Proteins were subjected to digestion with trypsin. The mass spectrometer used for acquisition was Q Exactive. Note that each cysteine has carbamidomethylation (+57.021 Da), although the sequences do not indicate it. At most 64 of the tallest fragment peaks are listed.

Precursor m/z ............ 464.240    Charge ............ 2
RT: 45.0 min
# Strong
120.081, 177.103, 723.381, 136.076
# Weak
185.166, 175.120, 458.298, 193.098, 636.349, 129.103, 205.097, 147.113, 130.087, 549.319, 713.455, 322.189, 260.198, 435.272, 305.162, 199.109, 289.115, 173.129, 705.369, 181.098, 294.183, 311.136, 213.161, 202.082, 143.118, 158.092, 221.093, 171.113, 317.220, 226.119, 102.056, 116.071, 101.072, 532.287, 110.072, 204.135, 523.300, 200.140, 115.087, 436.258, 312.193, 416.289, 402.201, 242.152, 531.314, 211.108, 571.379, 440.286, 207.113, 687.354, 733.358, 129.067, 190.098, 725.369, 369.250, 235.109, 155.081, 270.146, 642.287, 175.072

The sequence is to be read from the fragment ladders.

The precursor sits at m/z 464.240 with charge 2+, so the neutral mass is 926.465 Da.

Reading from the C-terminal end, the y series starts at water plus a proton (19.018):
y1 175.120: +156.102 = R
y2 322.189: +147.069 = F
y3 435.272: +113.083 = L/I
y4 549.319: +114.047 = N
y5 636.349: +87.030 = S
y6 723.381: +87.032 = S
How far from the last y ion to MH+? 204.09 = possibly F + G (order not shown)

Putting the steps together: <gap 204.09>SSNLFR. This is not a full sequence. L = Leu or Ile.

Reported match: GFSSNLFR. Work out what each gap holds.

GF weighs 204.090, for the gap of 204.09.
Its calculated mass is 926.461 Da, and the precursor gives 926.465.

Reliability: 99%
Assigned peaks:
| m/z | ion |
|---|---|
| 120.081 | immonium F |
| 158.092 | y1-NH3 |
| 175.072 | internal SS |
| 175.120 | y1 |
| 177.103 | a2 |
| 202.082 | internal SN |
| 205.097 | b2 |
| 207.113 | internal FS-CO |
| 235.109 | internal FS |
| 289.115 | internal SSN |
| 305.162 | y2-NH3 |
| 322.189 | y2 |
| 402.201 | internal SSNL |
| 435.272 | y3 |
| 532.287 | y4-NH3 |
| 549.319 | y4 |
| 636.349 | y5 |
| 705.369 | y6-H2O |
| 723.381 | y6 |